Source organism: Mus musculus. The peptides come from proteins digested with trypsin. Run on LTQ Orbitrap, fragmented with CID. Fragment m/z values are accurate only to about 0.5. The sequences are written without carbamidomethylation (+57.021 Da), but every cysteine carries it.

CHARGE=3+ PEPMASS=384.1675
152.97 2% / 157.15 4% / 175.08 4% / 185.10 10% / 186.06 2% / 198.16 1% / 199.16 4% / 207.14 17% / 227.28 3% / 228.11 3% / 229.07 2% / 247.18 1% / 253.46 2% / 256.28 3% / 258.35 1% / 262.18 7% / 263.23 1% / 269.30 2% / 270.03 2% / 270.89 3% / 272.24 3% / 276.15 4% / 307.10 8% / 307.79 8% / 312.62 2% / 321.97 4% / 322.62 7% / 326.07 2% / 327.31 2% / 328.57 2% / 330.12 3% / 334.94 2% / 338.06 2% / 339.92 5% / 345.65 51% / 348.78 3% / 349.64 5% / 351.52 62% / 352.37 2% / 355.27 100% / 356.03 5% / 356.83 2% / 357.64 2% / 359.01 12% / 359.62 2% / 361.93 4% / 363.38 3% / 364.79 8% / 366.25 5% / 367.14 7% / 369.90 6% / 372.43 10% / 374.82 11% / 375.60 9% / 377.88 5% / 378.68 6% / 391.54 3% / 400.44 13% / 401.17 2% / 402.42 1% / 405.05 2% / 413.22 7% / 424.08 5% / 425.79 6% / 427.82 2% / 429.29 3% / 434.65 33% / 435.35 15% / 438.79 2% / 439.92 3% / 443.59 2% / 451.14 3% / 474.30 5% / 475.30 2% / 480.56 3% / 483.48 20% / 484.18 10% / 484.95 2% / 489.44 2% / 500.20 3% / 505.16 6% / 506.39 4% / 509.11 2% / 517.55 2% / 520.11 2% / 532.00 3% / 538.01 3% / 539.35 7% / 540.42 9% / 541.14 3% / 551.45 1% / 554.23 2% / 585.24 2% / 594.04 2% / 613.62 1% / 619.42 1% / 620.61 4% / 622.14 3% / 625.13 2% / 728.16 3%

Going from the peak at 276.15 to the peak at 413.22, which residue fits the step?
The gap equals 137.07 and corresponds to histidine (H), which has a residue mass of 137.06.

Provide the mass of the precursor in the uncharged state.
Applying (m/z − 1.00728) × 3 yields 1149.481 Da.

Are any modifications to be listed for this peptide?
Yes, list phosphorylation on S3.

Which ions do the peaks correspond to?
175.08 (y(1)+ +R); 276.15 (y(2)+ +T); 413.22 (y(3)+ +H); 207.14 (y(3)++); 307.10 (y(5)++ +SI); 400.44 (y(7)++ +AD); 484.18 (y(8)++ +S(ph)); 355.27 (y(9)+++ +P); 185.10 (b(2)+ +SP); 625.13 (b(6)+); 434.65 (y(8)-H3PO4++); 351.52 (precursor-H3PO4+++)

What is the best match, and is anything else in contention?
SPS(ph)ADSIHTR (prob. 0.95); S(ph)PSADSIHTR (prob. 0.05)

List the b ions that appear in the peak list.
b2 and b6.

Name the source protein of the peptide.
Phosphatidylinositide phosphatase SAC2 (Inpp5f, Q8CDA1), residues 941 to 950.